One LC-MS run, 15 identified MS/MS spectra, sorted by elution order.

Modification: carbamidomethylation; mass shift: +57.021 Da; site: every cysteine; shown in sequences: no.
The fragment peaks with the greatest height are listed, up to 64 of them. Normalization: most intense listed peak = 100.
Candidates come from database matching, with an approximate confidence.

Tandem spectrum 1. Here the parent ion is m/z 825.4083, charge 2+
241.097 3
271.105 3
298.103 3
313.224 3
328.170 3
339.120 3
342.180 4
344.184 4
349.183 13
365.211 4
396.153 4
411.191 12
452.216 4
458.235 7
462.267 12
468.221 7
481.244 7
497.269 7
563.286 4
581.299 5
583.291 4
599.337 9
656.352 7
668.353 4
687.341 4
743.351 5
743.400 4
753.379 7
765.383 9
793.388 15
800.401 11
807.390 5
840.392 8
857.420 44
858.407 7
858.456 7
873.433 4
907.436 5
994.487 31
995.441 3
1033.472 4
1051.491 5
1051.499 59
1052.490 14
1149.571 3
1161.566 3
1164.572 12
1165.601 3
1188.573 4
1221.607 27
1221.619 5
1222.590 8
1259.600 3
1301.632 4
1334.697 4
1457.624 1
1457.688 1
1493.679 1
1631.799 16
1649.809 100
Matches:
* GSGGGLGLGHGGSGHISSR (99%)
Modified residues: none; Precursor error: -0.6 ppm; Measured neutral mass: 1648.802 Da; Order not fixed by the main ion series: G1-S2, G9-H10, S17-R19
Explained peaks: 349.183 = y3 +SSR, 462.267 = y4 +I, 599.337 = y5 +H, 656.352 = y6 +G, 800.401 = y8 +GS, 857.420 = y9 +G, 1051.499 = y11 +GH, 1164.572 = y12 +L, 1221.607 = y13 +G, 1334.697 = y14 +L, 753.379 = y17²⁺ +GGG, 793.388 = b10, 907.436 = b12 +GG, 994.487 = b13 +S, 1051.491 = b14 +G, 1188.573 = b15 +H, 1301.632 = b16 +I, 840.392 = y9-NH3, 241.097 = b4-H2O, 411.191 = b6-H2O, 468.221 = b7-H2O, 581.299 = b8-H2O, 1033.472 = b14-H2O, 1457.688 = b18-H2O, 1649.809 = precursor

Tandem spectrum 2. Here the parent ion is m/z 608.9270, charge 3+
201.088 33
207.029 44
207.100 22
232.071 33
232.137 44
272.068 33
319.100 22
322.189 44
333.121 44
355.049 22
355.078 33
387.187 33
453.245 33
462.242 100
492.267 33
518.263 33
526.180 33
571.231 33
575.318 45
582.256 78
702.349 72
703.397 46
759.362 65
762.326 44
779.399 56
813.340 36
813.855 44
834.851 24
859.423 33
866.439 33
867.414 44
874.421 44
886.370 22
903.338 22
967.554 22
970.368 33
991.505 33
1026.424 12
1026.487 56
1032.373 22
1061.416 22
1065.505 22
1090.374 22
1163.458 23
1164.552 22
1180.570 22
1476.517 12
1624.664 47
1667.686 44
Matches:
* AECTAEHCYQLTEGR (90%)
Modified residues: only the fixed ones; Precursor error: +1.4 ppm; Measured neutral mass: 1823.759 Da; Order not fixed by the main ion series: A1-E2, C3-E6, Y9-Q10, L11-E13, G14-R15
Explained peaks: 232.137 = y2 +GR, 575.318 = y5 +LTE, 866.439 = y7 +YQ, 1026.487 = y8 +C, 582.256 = y9²⁺ +H, 1624.664 = y13, 201.088 = b2 +AE, 333.121 = a3

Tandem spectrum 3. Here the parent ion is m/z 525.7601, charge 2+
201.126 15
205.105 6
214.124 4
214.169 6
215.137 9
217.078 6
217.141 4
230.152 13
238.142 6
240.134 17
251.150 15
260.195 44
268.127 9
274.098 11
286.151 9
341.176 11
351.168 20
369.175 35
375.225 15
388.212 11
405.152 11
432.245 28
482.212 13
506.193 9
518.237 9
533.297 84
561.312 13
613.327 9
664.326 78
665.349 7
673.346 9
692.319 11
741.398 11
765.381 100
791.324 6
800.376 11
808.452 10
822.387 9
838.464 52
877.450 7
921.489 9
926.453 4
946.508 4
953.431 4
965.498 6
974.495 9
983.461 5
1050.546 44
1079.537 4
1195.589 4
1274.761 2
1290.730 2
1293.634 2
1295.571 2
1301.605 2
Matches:
* EGVTMTGDLK (99%)
Modified residues: none; Precursor error: -0.6 ppm; From protein: Transforming growth factor-beta-induced protein ig-h3 (LOC110504485, A0A8C7T6B6); Measured neutral mass: 1049.506 Da; Order not fixed by the main ion series: G2-V3, L9-K10
Explained peaks: 260.195 = y2 +LK, 375.225 = y3 +D, 432.245 = y4 +G, 533.297 = y5 +T, 664.326 = y6 +M, 765.381 = y7 +T, 921.489 = y9 +GV, 518.237 = b5, 791.324 = b8 +TGD, 268.127 = b3-H2O, 369.175 = b4-H2O, 201.126 = int(VT)

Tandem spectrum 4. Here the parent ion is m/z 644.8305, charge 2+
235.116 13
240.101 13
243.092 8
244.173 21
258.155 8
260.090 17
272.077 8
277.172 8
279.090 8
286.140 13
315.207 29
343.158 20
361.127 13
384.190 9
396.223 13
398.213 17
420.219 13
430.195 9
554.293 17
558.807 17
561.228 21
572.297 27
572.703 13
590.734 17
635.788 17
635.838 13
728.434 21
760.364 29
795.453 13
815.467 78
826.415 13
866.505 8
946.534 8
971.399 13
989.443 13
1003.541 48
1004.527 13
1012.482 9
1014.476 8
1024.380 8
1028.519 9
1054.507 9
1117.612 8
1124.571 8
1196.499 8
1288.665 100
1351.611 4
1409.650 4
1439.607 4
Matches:
* GDLGMSGDLKAPK (99%)
Modified residues: none; Precursor error: -2.2 ppm; From protein: Neuroblast differentiation-associated protein AHNAK (A0A8C7TLL2); Measured neutral mass: 1287.646 Da; Order not fixed by the main ion series: G1-D2, G7-K10, A11-K13
Explained peaks: 315.207 = y3 +APK, 728.434 = y7, 815.467 = y8 +S, 1003.541 = y10 +GM, 558.807 = y11²⁺ +L, 286.140 = b3 +GDL, 343.158 = b4 +G, 561.228 = b6 +MS, 635.838 = precursor-H2O²⁺, 1288.665 = precursor, 260.090 = int(SGD)

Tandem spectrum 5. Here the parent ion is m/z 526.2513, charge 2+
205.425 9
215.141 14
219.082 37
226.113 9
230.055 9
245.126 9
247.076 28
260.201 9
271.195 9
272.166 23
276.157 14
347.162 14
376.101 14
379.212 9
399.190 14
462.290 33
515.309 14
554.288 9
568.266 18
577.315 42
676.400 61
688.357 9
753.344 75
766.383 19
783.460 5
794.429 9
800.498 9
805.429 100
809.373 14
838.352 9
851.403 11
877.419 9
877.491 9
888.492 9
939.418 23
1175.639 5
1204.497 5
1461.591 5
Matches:
* DMEVDTTLK (99%)
Modified residues: none; Precursor error: -2.2 ppm; Measured neutral mass: 1050.488 Da; Order not fixed by the main ion series: D1-M2, L8-K9
Explained peaks: 260.201 = y2 +LK, 462.290 = y4 +TT, 577.315 = y5 +D, 676.400 = y6 +V, 805.429 = y7 +E, 247.076 = b2 +DM, 219.082 = a2, 215.141 = int(TL)

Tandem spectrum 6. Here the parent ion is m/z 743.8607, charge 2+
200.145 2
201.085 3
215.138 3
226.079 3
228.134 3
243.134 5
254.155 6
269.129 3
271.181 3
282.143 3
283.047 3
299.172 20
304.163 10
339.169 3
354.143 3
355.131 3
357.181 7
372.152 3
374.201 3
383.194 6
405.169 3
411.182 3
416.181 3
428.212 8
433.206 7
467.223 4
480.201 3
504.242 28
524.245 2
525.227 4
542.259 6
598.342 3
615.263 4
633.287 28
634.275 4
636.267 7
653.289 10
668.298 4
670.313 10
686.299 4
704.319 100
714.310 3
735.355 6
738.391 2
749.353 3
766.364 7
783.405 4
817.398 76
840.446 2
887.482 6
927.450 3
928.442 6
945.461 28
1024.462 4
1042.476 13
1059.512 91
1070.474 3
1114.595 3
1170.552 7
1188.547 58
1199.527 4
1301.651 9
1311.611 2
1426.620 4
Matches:
* ANLENQIAEAEER (99%)
Modified residues: none; Precursor error: +0.6 ppm; Measured neutral mass: 1485.707 Da; Order not fixed by the main ion series: A1-N2, E12-R13
Explained peaks: 304.163 = y2 +ER, 433.206 = y3 +E, 504.242 = y4 +A, 633.287 = y5 +E, 704.319 = y6 +A, 817.398 = y7 +I, 945.461 = y8 +Q, 1059.512 = y9 +N, 1188.547 = y10 +E, 1301.651 = y11 +L, 299.172 = b3 +ANL, 428.212 = b4 +E, 542.259 = b5 +N, 670.313 = b6 +Q, 783.405 = b7 +I, 416.181 = y3-NH3, 615.263 = y5-H2O, 686.299 = y6-H2O, 927.450 = y8-H2O, 928.442 = y8-NH3, 1042.476 = y9-NH3, 1170.552 = y10-H2O, 282.143 = b3-NH3, 411.182 = b4-NH3, 524.245 = b5-H2O, 525.227 = b5-NH3, 653.289 = b6-NH3, 766.364 = b7-NH3, 271.181 = a3, 735.355 = precursor-NH3²⁺, 201.085 = int(AE), 215.138 = int(LE-CO), 228.134 = int(NL), 243.134 = int(LE), 354.143 = int(ENQ-H2O), 372.152 = int(ENQ)

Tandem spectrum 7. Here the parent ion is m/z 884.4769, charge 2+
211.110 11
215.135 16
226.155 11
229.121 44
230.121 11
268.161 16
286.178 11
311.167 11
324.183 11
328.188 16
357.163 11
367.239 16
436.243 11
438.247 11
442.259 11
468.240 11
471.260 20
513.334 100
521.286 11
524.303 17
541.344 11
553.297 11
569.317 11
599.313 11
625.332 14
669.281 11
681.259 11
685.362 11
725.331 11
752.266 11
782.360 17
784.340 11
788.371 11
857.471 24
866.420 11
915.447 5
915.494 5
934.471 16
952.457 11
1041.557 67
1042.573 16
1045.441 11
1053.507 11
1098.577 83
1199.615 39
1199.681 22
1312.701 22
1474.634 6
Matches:
* VEVQLTGPSGSAEPVAVK (90%)
Modified residues: none; Precursor error: -1.2 ppm; Measured neutral mass: 1766.939 Da; Order not fixed by the main ion series: V1-E2, P8-S9, G10-E13, P14-K18
Explained peaks: 513.334 = y5, 857.471 = y9, 1041.557 = y11 +PS, 521.286 = y11²⁺, 1098.577 = y12 +G, 1199.615 = y13 +T, 1312.701 = y14 +L, 229.121 = b2 +VE, 328.188 = b3 +V, 211.110 = b2-H2O

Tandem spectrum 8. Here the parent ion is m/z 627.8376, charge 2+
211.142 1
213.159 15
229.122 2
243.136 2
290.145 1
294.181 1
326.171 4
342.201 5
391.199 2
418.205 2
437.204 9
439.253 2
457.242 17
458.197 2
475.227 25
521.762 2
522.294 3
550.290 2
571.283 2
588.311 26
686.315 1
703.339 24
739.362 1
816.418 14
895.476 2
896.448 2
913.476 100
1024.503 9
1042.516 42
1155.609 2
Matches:
* VIEPLDIGQDR (99%)
Modified residues: none; Precursor error: -0.7 ppm; Measured neutral mass: 1253.661 Da; Order not fixed by the main ion series: D10-R11
Explained peaks: 290.145 = y2 +DR, 418.205 = y3 +Q, 475.227 = y4 +G, 588.311 = y5 +I, 703.339 = y6 +D, 816.418 = y7 +L, 913.476 = y8 +P, 457.242 = y8²⁺, 1042.516 = y9 +E, 521.762 = y9²⁺, 1155.609 = y10 +I, 213.159 = b2 +VI, 342.201 = b3 +E, 439.253 = b4 +P, 458.197 = y4-NH3, 571.283 = y5-NH3, 686.315 = y6-NH3, 895.476 = y8-H2O, 896.448 = y8-NH3, 1024.503 = y9-H2O, 243.136 = int(IE), 326.171 = int(PLD)

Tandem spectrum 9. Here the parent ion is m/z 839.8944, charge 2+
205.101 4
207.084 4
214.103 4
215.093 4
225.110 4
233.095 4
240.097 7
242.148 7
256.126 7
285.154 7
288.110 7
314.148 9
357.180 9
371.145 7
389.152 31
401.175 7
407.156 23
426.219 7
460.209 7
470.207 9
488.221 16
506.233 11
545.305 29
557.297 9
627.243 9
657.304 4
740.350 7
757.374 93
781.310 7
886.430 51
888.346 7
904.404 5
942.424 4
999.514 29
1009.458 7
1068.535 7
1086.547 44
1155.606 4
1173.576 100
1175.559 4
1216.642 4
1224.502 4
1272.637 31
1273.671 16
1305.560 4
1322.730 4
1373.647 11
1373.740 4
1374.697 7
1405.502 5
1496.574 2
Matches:
* SSMTVSSLEPDLQER (90%)
Modified residues: none; Precursor error: -8.2 ppm; Measured neutral mass: 1677.774 Da; Order not fixed by the main ion series: S1-T4, E9-D11, L12-R15
Explained peaks: 545.305 = y4, 886.430 = y7 +EPD, 999.514 = y8 +L, 1086.547 = y9 +S, 1173.576 = y10 +S, 1272.637 = y11 +V, 407.156 = b4, 506.233 = b5 +V, 1068.535 = y9-H2O, 389.152 = b4-H2O, 488.221 = b5-H2O, 904.404 = b9-H2O, 205.101 = int(MT-CO), 233.095 = int(MT), 357.180 = int(DLQ)

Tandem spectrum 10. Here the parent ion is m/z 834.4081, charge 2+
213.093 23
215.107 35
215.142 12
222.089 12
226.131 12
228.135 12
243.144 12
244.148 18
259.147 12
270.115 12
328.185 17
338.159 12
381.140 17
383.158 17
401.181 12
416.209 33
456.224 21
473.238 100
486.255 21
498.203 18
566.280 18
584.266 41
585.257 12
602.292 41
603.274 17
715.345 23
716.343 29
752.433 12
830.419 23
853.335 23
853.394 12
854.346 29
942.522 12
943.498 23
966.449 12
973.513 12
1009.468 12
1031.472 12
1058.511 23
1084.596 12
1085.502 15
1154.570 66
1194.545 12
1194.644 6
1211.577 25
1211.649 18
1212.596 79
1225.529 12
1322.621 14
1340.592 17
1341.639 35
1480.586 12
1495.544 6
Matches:
* VDIEGPDLNIEGPDGK (90%)
Modified residues: none; Precursor error: -2.0 ppm; From protein: PDZ domain-containing protein (A0A8K9UTV0); Measured neutral mass: 1666.802 Da; Order not fixed by the main ion series: V1-D2, P6-E11, P13-K16
Explained peaks: 416.209 = y4, 473.238 = y5 +G, 1154.570 = y11, 1211.577 = y12 +G, 215.107 = b2 +VD, 328.185 = b3 +I, 584.266 = y6-H2O, 585.257 = y6-NH3, 1194.545 = y12-NH3, 1322.621 = y13-H2O

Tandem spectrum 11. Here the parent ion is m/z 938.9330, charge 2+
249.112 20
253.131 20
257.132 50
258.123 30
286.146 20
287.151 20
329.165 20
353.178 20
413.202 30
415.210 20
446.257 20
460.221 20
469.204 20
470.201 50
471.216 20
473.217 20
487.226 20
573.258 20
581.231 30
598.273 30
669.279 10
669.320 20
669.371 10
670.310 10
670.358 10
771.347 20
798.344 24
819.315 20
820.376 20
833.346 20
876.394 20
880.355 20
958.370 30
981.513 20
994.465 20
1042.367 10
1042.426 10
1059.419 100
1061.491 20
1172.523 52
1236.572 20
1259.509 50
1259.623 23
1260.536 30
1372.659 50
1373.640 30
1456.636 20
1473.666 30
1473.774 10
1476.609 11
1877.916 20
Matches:
* GQAFTLSITCEAQCYK (90%)
Modified residues: only the fixed ones; Precursor error: +1.0 ppm; Measured neutral mass: 1875.851 Da; Order not fixed by the main ion series: G1-F4, T5-I8, E11-Q13, C14-K16
Explained peaks: 470.201 = y3 +CYK, 798.344 = y6 +EAQ, 958.370 = y7 +C, 1059.419 = y8 +T, 1473.666 = y12, 581.231 = y4-NH3, 1456.636 = y12-NH3, 487.226 = b5-H2O, 1061.491 = b10-H2O

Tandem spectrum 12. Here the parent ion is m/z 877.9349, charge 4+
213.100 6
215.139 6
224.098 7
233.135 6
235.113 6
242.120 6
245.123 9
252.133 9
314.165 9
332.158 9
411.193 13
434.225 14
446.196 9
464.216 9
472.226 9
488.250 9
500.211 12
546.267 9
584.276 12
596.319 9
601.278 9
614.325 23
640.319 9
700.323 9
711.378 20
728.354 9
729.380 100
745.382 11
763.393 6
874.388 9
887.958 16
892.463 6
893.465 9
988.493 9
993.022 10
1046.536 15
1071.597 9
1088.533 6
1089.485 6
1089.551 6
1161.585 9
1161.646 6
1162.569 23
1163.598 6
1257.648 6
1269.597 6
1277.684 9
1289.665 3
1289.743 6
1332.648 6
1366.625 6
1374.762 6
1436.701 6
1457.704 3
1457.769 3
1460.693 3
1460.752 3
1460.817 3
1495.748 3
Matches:
* EAGPYQVELTYDSAPIPGSPFKPTAYPPTDATK (90%)
Modified residues: none; Precursor error: +0.5 ppm; Measured neutral mass: 3507.710 Da; Order not fixed by the main ion series: E1-E8, L9-T10, Y11-D12, S13-A14, P15-I16, P17-F21, P23-Y26, P27-T29, D30-K33
Explained peaks: 434.225 = y4, 729.380 = y7 +PPT, 1161.585 = y11, 1289.665 = y12 +K, 887.958 = y17²⁺, 993.022 = y19²⁺ +PI, 874.388 = b8, 1088.533 = b10 +LT, 1366.625 = b12 +YD, 614.325 = y6-H2O, 711.378 = y7-H2O, 500.211 = b5-H2O, 488.250 = int(PYQV)

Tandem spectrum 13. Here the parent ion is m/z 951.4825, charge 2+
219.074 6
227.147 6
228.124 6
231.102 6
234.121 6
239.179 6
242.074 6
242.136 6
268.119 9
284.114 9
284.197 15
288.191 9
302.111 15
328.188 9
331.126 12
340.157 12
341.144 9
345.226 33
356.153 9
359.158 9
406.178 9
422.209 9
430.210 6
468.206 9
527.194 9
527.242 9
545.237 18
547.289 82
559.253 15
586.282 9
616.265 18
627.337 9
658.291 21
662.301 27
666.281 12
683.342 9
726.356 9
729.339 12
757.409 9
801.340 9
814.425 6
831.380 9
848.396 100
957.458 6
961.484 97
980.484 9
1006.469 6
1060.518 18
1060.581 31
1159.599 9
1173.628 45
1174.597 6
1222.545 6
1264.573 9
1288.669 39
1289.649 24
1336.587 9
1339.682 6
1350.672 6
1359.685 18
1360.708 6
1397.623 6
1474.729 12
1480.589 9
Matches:
* IAVGSDADLVIWDSDAVR (99%)
Modified residues: none; Precursor error: -1.4 ppm; Measured neutral mass: 1900.950 Da; Order not fixed by the main ion series: I1-V3, G4-S5, L9-V10, S14-D15, A16-R18
Explained peaks: 345.226 = y3 +AVR, 547.289 = y5 +SD, 662.301 = y6 +D, 848.396 = y7 +W, 961.484 = y8 +I, 1173.628 = y10 +LV, 1288.669 = y11 +D, 1359.685 = y12 +A, 1474.729 = y13 +D, 284.197 = b3 +IAV, 729.339 = b8, 328.188 = int(DLV), 331.126 = int(GSDA), 359.158 = int(VGSD)

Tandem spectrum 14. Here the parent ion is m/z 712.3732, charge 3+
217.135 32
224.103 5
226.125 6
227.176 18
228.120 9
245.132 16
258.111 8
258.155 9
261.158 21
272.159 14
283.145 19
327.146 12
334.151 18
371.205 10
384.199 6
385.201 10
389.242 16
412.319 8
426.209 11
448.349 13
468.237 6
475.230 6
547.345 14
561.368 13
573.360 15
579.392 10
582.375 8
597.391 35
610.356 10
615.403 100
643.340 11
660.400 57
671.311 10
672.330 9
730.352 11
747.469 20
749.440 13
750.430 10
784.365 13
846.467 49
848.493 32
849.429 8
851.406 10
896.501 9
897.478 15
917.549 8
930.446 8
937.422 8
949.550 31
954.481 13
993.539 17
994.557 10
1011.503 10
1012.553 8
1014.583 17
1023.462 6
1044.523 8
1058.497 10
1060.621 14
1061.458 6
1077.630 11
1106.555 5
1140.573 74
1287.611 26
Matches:
* LMATSPFFYQTTSITSVLK (90%)
Modified residues: none; Precursor error: -2.0 ppm; Measured neutral mass: 2134.098 Da; Order not fixed by the main ion series: A3-Y9, S13-I14, T15-K19
Explained peaks: 547.345 = y5, 747.469 = y7 +SI, 848.493 = y8 +T, 949.550 = y9 +T, 1077.630 = y10 +Q, 1011.503 = y18²⁺, 245.132 = b2 +LM, 1058.497 = b9, 1287.611 = b11 +QT, 730.352 = b7-H2O, 217.135 = a2, 784.365 = int(PFFYQT)

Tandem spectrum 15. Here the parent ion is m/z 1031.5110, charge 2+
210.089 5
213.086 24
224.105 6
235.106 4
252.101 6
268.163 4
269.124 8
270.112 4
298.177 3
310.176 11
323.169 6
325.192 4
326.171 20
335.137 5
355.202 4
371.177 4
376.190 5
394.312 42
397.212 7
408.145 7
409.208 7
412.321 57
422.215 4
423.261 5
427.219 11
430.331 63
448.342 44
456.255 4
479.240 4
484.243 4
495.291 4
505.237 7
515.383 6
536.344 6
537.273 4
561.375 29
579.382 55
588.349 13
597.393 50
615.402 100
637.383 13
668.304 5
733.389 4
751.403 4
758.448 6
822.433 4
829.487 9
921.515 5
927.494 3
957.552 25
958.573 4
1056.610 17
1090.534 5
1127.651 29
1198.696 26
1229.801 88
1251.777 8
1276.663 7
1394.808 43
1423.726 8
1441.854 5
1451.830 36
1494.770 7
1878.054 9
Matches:
* NGPVEAAFSVYEDFLLYK (90%)
Modified residues: none; Precursor error: -1.0 ppm; Measured neutral mass: 2061.007 Da; Order not fixed by the main ion series: N1-P3, V4-A6, S9-V10, E12-F14, Y17-K18
Explained peaks: 310.176 = y2 +YK, 423.261 = y3 +L, 536.344 = y4 +L, 927.494 = y7 +EDF, 1090.534 = y8 +Y, 1276.663 = y10 +SV, 1423.726 = y11 +F, 1494.770 = y12 +A, 269.124 = b3 +NGP, 252.101 = b3-NH3

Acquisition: The sample originates from Oncorhynchus mykiss. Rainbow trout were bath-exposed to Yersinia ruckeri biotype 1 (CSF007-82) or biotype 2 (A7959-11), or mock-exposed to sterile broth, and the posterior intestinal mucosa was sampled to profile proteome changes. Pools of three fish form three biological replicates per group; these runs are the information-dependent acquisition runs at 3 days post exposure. Posterior intestinal mucosa scraped, pooled from 3 fish, lysed in urea/thiourea/CHAPS buffer, FASP digestion with trypsin/Lys-C, iRT peptides spiked; microflow C18 LC on TripleTOF 5600+, information-dependent acquisition (Top-40) for library, SWATH for quantification. The sample: material: posterior intestinal mucosa; treatment: mock exposure (sterile tryptic soya broth); time: 3 days post exposure; extract: FASP tryptic digest. The digestion used trypsin. The mass spectrometer used for acquisition was TripleTOF 5600.